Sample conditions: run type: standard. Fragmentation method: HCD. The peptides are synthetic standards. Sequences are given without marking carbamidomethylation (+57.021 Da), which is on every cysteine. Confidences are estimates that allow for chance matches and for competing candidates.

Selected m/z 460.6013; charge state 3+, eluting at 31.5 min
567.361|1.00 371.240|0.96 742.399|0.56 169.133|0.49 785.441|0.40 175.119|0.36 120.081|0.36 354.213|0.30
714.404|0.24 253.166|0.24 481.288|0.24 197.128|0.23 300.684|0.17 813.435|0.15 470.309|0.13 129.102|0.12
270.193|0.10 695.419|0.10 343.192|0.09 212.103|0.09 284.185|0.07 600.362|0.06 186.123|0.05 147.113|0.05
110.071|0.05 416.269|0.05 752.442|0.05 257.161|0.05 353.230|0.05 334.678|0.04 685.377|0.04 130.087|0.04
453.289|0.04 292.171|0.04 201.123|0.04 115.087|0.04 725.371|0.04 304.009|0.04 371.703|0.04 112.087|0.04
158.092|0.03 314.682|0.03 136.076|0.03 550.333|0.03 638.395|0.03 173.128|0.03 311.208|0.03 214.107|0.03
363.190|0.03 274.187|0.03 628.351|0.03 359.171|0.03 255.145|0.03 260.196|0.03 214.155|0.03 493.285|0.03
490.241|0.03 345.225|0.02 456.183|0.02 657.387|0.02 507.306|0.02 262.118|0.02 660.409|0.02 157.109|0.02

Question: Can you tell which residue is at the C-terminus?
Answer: Arginine, R.

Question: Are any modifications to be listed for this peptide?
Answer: Negative.

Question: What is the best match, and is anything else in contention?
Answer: LRPNFGGAPVPVR (99%)

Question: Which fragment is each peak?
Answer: 175.119: y1, 274.187: y2, 371.240: y3, 186.123: y3++, 470.309: y4, 567.361: y5, 284.185: y5++, 638.395: y6, 695.419: y7, 752.442: y8, 270.193: b2, 481.288: b4, 628.351: b5, 314.682: b5++, 685.377: b6, 343.192: b6++, 742.399: b7, 371.703: b7++, 813.435: b8, 157.109: y1-H2O, 158.092: y1-NH3, 257.161: y2-NH3, 353.230: y3-H2O, 354.213: y3-NH3, 550.333: y5-NH3, 253.166: b2-NH3, 334.678: b6-NH3++, 725.371: b7-NH3, 363.190: b7-NH3++, 600.362: a5, 714.404: a7, 785.441: a8, 169.133: internal PV-CO, 197.128: internal PV, 212.103: internal PN, 262.118: internal NF, 359.171: internal PNF, 112.087: R-NH3 immonium, 120.081: F immonium

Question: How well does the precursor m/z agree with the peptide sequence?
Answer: The theoretical m/z is 460.6017, which gives an error of -0.9 ppm.

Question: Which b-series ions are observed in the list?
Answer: b2, b4, b5, b6, b7 and b8.